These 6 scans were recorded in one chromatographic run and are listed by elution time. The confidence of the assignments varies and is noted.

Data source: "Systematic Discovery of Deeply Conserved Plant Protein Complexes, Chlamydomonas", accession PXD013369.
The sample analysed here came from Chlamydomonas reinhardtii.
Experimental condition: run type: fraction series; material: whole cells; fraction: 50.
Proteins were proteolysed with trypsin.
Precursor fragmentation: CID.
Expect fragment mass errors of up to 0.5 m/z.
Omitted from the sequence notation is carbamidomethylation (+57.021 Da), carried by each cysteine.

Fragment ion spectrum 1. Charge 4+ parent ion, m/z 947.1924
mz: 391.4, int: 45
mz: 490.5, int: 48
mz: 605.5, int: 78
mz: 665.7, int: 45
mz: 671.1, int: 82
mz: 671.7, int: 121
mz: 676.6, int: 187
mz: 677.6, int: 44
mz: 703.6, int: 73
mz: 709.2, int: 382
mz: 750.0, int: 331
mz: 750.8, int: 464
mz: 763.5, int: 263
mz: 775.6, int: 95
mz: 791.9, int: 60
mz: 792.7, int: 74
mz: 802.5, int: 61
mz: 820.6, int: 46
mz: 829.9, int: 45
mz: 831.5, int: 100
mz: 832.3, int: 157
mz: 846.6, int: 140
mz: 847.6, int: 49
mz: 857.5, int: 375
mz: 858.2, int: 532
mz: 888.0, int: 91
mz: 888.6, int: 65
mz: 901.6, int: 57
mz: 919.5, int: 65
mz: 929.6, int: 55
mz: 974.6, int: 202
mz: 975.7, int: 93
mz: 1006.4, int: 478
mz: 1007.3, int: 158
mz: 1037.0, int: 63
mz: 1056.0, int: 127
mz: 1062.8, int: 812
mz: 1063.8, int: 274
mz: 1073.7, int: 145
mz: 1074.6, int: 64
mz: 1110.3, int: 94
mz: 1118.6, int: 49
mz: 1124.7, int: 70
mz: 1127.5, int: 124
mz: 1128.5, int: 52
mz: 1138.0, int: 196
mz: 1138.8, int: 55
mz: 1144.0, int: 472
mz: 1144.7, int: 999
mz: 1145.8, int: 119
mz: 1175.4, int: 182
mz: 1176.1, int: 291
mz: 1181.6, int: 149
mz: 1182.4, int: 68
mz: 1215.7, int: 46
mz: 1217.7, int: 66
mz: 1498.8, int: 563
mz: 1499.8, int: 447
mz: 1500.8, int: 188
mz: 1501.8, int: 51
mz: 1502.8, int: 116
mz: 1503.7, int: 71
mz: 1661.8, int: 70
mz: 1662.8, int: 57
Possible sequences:
1. NHFPAHYQGISDTNMPAELYPNYCTIEYTLPK picked at isotope +1 (90%)
Chemical formula: C171H246N42O52S2
Organism: Chlamydomonas reinhardtii
Matched peaks:
| m/z | ion |
|---|---|
| 750.8 | y6 |
| 1124.7 | y9 |
| 1498.8 | y12 |
| 750.0 | y12^2 |
| 1661.8 | y13 |
| 831.5 | y13^2 |
| 1037.0 | y17^2 |
| 1073.7 | y27^3 |
| 791.9 | b14^2 |
| 857.5 | b15^2 |
| 1006.4 | b18^2 |
| 671.1 | b18^3 |
| 1062.8 | b19^2 |
| 1144.0 | b20^2 |
| 763.5 | b20^3 |
| 1181.6 | b30^3 |
| 846.6 | y7-17 |
| 888.0 | b23^3 or y14^2 |
| 847.6 | y7-17 iso1 |
| 1499.8 | y12 iso1 |
| 1662.8 | y13 iso1 |

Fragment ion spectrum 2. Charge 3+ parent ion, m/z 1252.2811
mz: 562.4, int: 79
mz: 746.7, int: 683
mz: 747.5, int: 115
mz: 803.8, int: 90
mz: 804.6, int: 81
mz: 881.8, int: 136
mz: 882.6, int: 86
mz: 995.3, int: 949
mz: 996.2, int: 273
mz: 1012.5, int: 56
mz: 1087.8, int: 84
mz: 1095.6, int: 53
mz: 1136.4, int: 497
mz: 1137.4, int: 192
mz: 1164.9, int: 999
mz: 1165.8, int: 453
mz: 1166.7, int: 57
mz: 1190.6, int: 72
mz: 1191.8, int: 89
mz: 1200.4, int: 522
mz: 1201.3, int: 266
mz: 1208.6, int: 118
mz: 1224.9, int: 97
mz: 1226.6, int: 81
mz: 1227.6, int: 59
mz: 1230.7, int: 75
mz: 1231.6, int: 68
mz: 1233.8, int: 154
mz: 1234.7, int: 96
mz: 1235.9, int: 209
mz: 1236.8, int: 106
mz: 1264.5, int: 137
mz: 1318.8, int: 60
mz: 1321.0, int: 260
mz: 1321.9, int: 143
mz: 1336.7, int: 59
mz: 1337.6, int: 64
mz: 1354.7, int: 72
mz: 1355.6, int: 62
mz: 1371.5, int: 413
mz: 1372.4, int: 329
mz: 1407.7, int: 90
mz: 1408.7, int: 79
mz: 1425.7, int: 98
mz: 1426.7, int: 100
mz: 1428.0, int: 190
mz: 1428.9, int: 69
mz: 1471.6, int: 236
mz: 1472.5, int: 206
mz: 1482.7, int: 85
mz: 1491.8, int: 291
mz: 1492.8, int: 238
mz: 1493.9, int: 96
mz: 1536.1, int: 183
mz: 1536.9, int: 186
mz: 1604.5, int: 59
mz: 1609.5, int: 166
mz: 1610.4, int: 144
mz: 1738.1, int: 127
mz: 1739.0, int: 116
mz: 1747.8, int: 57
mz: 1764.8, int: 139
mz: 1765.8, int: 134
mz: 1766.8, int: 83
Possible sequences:
1. MM(+15.99)EQFESLTLGAAGPGQPEGVDPASLPRPVGEALER picked at isotope +2 (75%)
2. M(+15.99)MEQFESLTLGAAGPGQPEGVDPASLPRPVGEALER picked at isotope +2 (20%)
These differ only in where the modification sits.
Organism: Chlamydomonas reinhardtii
Matched peaks (first sequence):
| m/z | ion |
|---|---|
| 562.4 | y10^2 |
| 1491.8 | y14 |
| 746.7 | y14^2 |
| 803.8 | y15^2 |
| 995.3 | y19^2 |
| 1087.8 | y21^2 |
| 1136.4 | y22^2 |
| 1164.9 | y23^2 |
| 1200.4 | y24^2 |
| 1235.9 | y25^2 |
| 1264.5 | y26^2 |
| 1321.0 | y27^2 |
| 1371.5 | y28^2 |
| 1428.0 | y29^2 |
| 1471.6 | y30^2 |
| 1536.1 | y31^2 |
| 1609.5 | y32^2 |
| 1738.1 | y34^2 |
| 1012.5 | b8 |
| 1226.6 | b10 |
| 1354.7 | b12 |
| 1425.7 | b13 |
| 1482.7 | b14 |
| 1764.8 | b17 |
| 1095.6 | b9-18 |
| 1336.7 | b12-18 |
| 1337.6 | b12-17 |
| 1407.7 | b13-18 |
| 1747.8 | b17-17 |
| 1227.6 | b10 iso1 |
| 1355.6 | b12 iso1 |
| 1426.7 | b13 iso1 |
| 1492.8 | y14 iso1 |
| 1765.8 | b17 iso1 |

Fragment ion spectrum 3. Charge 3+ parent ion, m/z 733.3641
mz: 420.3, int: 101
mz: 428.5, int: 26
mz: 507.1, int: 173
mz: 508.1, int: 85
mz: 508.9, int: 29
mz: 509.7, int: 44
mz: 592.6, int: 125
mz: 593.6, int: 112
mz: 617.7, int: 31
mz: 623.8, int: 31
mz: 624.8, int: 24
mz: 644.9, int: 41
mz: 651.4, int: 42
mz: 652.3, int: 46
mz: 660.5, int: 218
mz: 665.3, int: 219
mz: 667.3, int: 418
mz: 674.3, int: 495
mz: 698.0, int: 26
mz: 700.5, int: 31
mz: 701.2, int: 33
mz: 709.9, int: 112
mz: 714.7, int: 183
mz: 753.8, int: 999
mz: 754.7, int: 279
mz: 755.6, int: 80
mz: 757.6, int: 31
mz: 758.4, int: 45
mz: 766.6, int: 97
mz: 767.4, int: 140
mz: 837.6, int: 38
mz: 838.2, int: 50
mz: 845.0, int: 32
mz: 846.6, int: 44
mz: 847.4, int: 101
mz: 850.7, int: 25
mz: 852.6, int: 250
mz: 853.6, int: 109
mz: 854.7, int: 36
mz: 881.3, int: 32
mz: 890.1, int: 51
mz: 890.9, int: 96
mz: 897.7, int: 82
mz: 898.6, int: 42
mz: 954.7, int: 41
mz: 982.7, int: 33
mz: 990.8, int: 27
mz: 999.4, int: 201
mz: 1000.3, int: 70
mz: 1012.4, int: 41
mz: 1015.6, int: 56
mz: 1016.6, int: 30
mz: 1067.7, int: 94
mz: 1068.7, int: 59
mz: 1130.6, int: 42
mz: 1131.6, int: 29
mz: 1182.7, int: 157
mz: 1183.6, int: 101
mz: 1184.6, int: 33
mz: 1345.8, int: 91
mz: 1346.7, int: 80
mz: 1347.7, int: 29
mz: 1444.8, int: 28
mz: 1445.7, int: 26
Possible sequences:
1. TVAFLHEVGLDYVSCSPFR picked at isotope +1 (99%)
Chemical formula: C100H149N25O29S
Organism: Chlamydomonas reinhardtii
Matched peaks:
| m/z | ion |
|---|---|
| 852.6 | y7 |
| 1015.6 | y8 |
| 1130.6 | y9 |
| 700.5 | y12^2 |
| 999.4 | y17^2 |
| 897.7 | b8 |
| 1067.7 | b10 |
| 1182.7 | b11 |
| 1345.8 | b12 |
| 1444.8 | b13 |
| 766.6 | b14^2 |
| 846.6 | b15^2 |
| 837.6 | b15-18^2 |
| 853.6 | y7 iso1 |
| 898.6 | b8 iso1 |
| 1016.6 | y8 iso1 |
| 1068.7 | b10 iso1 |
| 1131.6 | y9 iso1 |
| 1183.6 | b11 iso1 |
| 1346.7 | b12 iso1 |
| 1445.7 | b13 iso1 |

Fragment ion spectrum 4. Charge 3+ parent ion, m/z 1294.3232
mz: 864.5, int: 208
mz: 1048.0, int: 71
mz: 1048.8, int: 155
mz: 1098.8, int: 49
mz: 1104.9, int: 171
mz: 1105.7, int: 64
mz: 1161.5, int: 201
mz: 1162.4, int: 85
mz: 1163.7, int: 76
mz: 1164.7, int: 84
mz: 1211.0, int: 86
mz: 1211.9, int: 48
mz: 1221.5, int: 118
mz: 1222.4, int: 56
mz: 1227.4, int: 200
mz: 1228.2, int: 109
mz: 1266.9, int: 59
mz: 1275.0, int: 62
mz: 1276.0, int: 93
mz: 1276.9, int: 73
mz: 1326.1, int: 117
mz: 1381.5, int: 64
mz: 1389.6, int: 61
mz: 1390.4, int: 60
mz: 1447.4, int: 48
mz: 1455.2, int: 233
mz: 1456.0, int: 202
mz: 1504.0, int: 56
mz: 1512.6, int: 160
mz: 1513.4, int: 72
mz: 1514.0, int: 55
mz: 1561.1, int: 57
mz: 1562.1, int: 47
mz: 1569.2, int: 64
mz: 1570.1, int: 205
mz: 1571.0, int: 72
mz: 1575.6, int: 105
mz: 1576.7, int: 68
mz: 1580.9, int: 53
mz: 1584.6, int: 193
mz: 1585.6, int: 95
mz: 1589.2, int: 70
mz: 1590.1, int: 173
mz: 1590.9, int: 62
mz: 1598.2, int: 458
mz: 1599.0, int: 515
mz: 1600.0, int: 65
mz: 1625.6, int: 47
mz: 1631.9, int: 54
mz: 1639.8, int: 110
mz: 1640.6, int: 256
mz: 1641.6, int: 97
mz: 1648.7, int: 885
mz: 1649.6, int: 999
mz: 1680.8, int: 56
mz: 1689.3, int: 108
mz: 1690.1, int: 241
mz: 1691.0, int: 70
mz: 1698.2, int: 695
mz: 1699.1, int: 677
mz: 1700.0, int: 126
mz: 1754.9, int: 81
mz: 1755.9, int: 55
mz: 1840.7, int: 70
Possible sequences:
1. TVGNIVTGNDMQTQVIINCGALACLHN(+0.98)LLMTNHKK picked at isotope +1 (35%)
2. TVGNIVTGNDMQTQVIINCGALACLHNLLMTN(+0.98)HKK picked at isotope +1 (30%)
3. TVGNIVTGNDMQTQVIIN(+0.98)CGALACLHNLLMTNHKK picked at isotope +1 (20%)
Organism: Chlamydomonas reinhardtii
Matched peaks (first sequence):
| m/z | ion |
|---|---|
| 1580.9 | y13 |
| 1048.8 | y18^2 |
| 1104.9 | y19^2 |
| 1161.5 | y20^2 |
| 1211.0 | y21^2 |
| 1326.1 | y23^2 |
| 1455.2 | y25^2 |
| 1512.6 | y26^2 |
| 1570.1 | y27^2 |
| 1598.2 | y28^2 |
| 1648.7 | y29^2 |
| 1698.2 | y30^2 |
| 1754.9 | y31^2 |
| 1840.7 | y33^2 |
| 1227.4 | y33^3 |
| 1639.8 | y29-18^2 |

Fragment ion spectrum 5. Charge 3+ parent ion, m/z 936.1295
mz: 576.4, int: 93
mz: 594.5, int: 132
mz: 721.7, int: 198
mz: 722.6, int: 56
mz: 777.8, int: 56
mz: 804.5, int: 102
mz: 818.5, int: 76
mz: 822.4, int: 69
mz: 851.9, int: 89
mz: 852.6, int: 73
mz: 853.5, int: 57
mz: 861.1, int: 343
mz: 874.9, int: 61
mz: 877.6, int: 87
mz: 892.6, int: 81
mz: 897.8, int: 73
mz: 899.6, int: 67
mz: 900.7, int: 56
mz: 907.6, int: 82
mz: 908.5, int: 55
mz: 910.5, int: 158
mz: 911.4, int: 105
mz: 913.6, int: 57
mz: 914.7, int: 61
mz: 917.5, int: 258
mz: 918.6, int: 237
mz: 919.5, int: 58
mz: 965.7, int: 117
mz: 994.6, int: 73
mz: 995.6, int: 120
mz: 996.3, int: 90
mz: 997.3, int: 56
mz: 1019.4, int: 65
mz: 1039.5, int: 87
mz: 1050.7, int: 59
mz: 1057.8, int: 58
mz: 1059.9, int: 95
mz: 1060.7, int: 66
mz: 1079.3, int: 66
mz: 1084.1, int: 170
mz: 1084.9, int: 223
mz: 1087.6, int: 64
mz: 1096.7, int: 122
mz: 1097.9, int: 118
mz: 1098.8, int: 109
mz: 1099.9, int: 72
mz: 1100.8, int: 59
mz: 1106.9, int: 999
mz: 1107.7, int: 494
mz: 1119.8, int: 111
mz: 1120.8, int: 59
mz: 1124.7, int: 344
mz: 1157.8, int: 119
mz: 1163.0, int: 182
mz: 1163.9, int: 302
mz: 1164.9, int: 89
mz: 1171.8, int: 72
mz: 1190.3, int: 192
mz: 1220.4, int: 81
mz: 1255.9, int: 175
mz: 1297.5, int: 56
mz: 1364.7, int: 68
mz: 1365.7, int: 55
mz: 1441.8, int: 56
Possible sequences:
1. YDTTIPSVDICVPTFGFDPVTGIYK picked at isotope +1 (90%)
Chemical formula: C130H193N27O40S
Organism: Chlamydomonas reinhardtii
Matched peaks:
| m/z | ion |
|---|---|
| 892.6 | y8 |
| 1039.5 | y9 |
| 1096.7 | y10 |
| 1441.8 | y13 |
| 721.7 | y13^2 |
| 907.6 | y16^2 |
| 1106.9 | y20^2 |
| 1163.0 | y21^2 |
| 594.5 | b5 |
| 877.6 | b8 |
| 1364.7 | b12 |
| 1163.9 | b21^2 |
| 1087.6 | b10-18 |
| 874.9 | b16-18^2 |
| 1365.7 | b12 iso1 |

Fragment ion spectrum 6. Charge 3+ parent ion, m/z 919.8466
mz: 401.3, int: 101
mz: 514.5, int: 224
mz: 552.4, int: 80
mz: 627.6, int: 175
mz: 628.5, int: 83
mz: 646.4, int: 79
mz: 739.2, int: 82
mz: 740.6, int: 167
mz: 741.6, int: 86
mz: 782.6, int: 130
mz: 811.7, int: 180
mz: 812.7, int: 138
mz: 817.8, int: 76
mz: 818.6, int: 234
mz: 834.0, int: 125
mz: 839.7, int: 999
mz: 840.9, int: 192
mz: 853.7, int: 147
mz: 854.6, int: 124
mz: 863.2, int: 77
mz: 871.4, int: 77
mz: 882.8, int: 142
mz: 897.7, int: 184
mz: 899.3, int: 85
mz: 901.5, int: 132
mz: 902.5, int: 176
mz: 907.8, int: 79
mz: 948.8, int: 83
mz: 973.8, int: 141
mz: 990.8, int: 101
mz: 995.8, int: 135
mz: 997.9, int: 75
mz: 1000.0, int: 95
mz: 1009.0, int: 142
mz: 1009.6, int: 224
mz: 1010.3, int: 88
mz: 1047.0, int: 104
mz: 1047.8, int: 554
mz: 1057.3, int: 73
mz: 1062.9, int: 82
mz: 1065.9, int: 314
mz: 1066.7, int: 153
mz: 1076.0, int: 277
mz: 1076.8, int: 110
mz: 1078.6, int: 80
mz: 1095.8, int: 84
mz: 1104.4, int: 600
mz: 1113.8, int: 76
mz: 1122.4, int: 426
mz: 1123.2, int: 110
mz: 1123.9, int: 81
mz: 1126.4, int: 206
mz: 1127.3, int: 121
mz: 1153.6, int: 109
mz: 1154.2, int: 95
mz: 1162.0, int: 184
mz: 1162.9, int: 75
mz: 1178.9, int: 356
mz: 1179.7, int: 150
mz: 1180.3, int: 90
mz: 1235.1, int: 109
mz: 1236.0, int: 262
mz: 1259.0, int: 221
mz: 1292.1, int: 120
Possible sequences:
1. TAYVATGPGAASAASLDEQALALLLLLR picked at isotope +1 (99%)
Chemical formula: C123H206N32O39
Matched peaks:
| m/z | ion |
|---|---|
| 401.3 | y3 |
| 514.5 | y4 |
| 627.6 | y5 |
| 740.6 | y6 |
| 811.7 | y7 |
| 995.8 | y9 |
| 1123.9 | y10 |
| 899.3 | y17^2 |
| 1076.0 | y22^2 |
| 1126.4 | y23^2 |
| 1162.0 | y24^2 |
| 818.6 | b9 |
| 817.8 | b18^2 |
| 973.8 | b21^2 |
| 1065.9 | b23^2 |
| 1122.4 | b24^2 |
| 1178.9 | b25^2 |
| 1292.1 | b27^2 |
| 907.8 | y8-17 |
| 646.4 | b7-18 |
| 871.4 | b10-18 |
| 628.5 | y5 iso1 |
| 741.6 | y6 iso1 |